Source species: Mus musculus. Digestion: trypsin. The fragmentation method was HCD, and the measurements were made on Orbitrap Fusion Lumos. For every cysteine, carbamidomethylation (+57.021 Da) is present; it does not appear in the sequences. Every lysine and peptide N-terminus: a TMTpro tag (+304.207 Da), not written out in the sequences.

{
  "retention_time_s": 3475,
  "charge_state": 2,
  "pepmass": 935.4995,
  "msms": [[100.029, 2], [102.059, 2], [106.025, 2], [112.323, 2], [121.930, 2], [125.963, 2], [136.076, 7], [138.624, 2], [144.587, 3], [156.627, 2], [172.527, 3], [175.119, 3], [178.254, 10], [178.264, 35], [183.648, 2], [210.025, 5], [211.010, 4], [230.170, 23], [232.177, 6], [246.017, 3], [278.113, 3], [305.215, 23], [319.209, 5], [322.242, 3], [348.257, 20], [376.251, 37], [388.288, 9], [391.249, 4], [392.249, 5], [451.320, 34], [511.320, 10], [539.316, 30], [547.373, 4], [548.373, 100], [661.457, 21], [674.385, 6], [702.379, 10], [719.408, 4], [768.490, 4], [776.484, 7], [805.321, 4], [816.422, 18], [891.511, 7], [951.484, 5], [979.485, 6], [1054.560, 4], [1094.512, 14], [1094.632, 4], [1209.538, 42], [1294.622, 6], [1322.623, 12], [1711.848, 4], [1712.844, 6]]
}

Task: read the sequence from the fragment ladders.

The precursor at m/z 935.4995, charge 2+, has a neutral mass of 1868.984 Da.

From a start of water plus a proton (19.018), the y ions read from the C-terminal end:
y1 451.320: +432.302 = K(+304.21)
y2 548.373: +97.053 = P
y3 661.457: +113.084 = L/I
y4 776.484: +115.027 = D
y5 891.511: +115.027 = D
MH+ exceeds the last y ion by 978.48, corresponding to a gap (residues unknown)

Start at 1.007 (a proton) and follow the b series from the N-terminus:
b1 376.251: +375.244 = A with the terminal +304.21
b2 539.316: +163.065 = Y
b3 702.379: +163.063 = Y
b4 816.422: +114.043 = N
b5 979.485: +163.063 = Y
b6 1094.512: +115.027 = D
b7 1209.538: +115.026 = D
b8 1322.623: +113.085 = L/I
End of the b ladder to MH+ - H2O: 529.36 = a gap that may be K(+304.21) + P (this step gives no order)

The matched peptide reads AYYNYDDLPK and has a calculated mass of 1868.981 Da. The ladders do not distinguish L from I.

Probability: 0.99
Ion assignments: y2 (548.373), b7 (1209.538), b1 (376.251), y1 (451.320), b2 (539.316), cleaved tag (305.215), y3 (661.457), a1 (348.257), b4 (816.422), b6 (1094.512), b8 (1322.623), a2 (511.320), b3 (702.379), y4 (776.484), Imm-Y (136.076), y5 (891.511), a8 (1294.622), a3 (674.385), b5 (979.485), a5 (951.484), YN internal (278.113)